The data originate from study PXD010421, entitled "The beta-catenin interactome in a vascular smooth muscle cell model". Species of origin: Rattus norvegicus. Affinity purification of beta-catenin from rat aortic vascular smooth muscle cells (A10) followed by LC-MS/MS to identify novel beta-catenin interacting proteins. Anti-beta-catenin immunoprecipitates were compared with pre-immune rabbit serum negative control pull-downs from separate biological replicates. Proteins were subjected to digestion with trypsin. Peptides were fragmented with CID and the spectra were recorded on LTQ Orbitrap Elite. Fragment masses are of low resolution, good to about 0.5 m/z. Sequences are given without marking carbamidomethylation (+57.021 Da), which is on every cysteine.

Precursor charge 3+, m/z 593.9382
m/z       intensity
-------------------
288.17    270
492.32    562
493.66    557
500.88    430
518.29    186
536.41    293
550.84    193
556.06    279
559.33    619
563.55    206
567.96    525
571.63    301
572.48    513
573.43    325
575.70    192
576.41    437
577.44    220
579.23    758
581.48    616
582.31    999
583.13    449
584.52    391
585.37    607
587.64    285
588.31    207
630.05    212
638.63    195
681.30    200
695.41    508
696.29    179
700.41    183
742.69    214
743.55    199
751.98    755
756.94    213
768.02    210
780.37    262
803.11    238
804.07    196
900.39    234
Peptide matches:
1) NYILDQTNVYGSAQR + a calcium ion in place of two protons (+37.947 Da) (site open) [low, 40%]
Neutral mass: 1778.793 Da
Interpreted peaks: {"518.29": "y5+", "681.30": "y6+", "780.37": "y7+", "638.63": "y11++", "695.41": "y12++", "751.98": "y13++", "500.88": "b8++", "588.31": "precursor-H2O+++"}